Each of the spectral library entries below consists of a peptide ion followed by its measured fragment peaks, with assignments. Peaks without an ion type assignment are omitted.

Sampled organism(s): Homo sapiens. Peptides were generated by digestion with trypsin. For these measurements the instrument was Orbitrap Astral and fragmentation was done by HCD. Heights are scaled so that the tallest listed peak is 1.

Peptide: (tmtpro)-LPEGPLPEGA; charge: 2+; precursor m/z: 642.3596
147.076|0.03 (y2), 199.107|0.37 (internal PE-CO), 227.102|0.59 (internal PE), 258.108|0.14 (y3-H2O), 266.113|0.02 (internal PEG-H2O), 276.116|0.04 (y3), 284.122|0.14 (internal PEG), 305.213|0.14 (whole tag)
355.160|0.02 (y4-H2O), 373.171|0.53 (y4), 390.302|0.18 (a1), 418.298|1.00 (b1), 486.255|0.03 (y5), 494.257|0.05 (internal PEGPL), 616.393|0.02 (a3), 644.391|0.15 (b3)
683.403|0.02 (b4-H2O), 701.414|0.31 (b4), 770.473|0.02 (a5), 798.467|0.03 (b5), 866.422|0.06 (y9), 911.553|0.12 (b6)
Probability correct: 99%

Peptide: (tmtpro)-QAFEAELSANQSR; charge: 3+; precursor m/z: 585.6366
112.088|0.03 (imm(R-NH3)), 120.080|0.78 (imm(F)), 157.107|0.04 (y1-H2O), 159.076|0.06 (internal SA), 173.091|0.05 (internal EA-CO), 175.119|0.16 (y1), 183.076|0.07 (internal EA-H2O), 201.087|0.15 (internal EA)
201.123|0.05 (internal LS), 244.141|0.03 (y2-H2O), 262.150|0.08 (y2), 277.119|0.07 (internal FE), 305.215|0.07 (whole tag), 433.271|0.40 (b1), 476.316|0.15 (a2), 487.226|0.04 (y4-NH3)
504.250|0.20 (y4), 504.307|1.00 (b2), 543.756|0.03 (y10-H2O++), 575.288|0.27 (y5), 579.636|0.04 (prec-H2O+++), 623.384|0.06 (a3), 644.305|0.03 (y6-H2O), 651.378|0.37 (b3)
662.322|0.91 (y6), 757.403|0.03 (y7-H2O), 775.404|0.39 (y7), 780.416|0.42 (b4), 823.461|0.03 (a5), 851.459|0.30 (b5), 886.442|0.03 (y8-H2O), 904.447|0.20 (y8)
957.472|0.10 (y9-H2O), 975.488|0.08 (y9), 980.496|0.23 (b6)
Probability correct: 99%

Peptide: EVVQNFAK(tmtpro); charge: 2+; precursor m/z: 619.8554
120.081|0.17 (imm(F)), 201.123|0.65 (a2), 211.107|0.13 (b2-H2O), 228.134|0.28 (internal VQ), 229.117|0.50 (b2), 243.107|0.16 (internal QN), 305.213|0.09 (whole tag), 327.203|0.07 (internal VVQ)
342.175|0.22 (internal VQN), 390.175|0.05 (internal QNF), 451.320|1.00 (y1), 456.242|0.04 (b4), 505.804|0.07 (y6++), 522.357|0.95 (y2), 553.259|0.12 (b5-NH3), 669.424|0.40 (y3)
766.436|0.06 (y4-NH3), 783.470|0.20 (y4), 894.503|0.20 (y5-NH3)
Probability correct: 98%

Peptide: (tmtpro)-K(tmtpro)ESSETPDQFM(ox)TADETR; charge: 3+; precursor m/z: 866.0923
112.086|0.34 (imm(R-NH3)), 175.118|0.80 (y1), 276.170|0.32 (y2), 369.258|0.25 (b1++), 387.196|0.29 (y3-H2O), 405.208|0.20 (y3), 433.784|0.85 (b2++), 485.199|0.19 (y8-NH3++)
520.811|0.41 (b4++), 585.335|0.83 (b5++), 591.279|0.31 (y5), 635.855|1.00 (b6++), 839.346|0.22 (y7), 1050.482|0.41 (y9-CH4SO), 1169.670|0.45 (b5), 1262.568|0.65 (y11-CH4SO)
1465.786|0.28 (b8-NH3), 1579.686|0.25 (y14-CH4SO)
Probability correct: 95%